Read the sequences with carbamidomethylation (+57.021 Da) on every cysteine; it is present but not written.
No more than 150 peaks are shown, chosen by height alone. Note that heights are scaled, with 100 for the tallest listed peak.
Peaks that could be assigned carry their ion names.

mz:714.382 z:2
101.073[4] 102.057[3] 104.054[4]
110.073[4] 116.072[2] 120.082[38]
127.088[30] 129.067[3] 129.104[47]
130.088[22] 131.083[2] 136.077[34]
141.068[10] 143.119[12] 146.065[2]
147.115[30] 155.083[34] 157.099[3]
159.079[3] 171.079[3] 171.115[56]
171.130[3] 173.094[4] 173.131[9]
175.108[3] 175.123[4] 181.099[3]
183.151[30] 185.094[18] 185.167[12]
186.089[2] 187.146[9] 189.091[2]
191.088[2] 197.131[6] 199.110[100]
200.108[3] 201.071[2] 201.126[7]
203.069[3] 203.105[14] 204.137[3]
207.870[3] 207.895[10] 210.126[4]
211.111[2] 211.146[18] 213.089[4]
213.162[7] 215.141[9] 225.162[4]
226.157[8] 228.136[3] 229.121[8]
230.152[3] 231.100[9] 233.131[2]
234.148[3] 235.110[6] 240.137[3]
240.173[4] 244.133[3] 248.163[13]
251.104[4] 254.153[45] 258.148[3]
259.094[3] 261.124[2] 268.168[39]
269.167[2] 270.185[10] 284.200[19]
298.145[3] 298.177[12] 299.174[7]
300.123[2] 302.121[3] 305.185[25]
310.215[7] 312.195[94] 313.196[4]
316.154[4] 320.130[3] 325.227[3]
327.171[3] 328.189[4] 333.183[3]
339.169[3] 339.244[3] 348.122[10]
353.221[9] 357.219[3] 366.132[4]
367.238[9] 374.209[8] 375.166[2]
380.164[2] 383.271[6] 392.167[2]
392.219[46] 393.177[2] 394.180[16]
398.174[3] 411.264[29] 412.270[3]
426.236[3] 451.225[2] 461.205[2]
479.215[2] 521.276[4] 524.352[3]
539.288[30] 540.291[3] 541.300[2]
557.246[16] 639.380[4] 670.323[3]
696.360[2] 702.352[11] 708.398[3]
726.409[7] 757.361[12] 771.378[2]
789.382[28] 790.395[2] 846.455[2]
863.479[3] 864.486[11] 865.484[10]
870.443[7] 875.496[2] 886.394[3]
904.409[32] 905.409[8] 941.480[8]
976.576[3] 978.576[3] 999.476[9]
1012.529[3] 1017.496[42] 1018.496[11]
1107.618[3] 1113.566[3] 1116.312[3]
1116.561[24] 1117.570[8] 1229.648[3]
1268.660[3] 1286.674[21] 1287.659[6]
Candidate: no confident match

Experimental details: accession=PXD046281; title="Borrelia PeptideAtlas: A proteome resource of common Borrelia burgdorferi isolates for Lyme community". The material is from Borreliella burgdorferi. The sample: strain: B31; time: stationary phase; method: Q Exactive.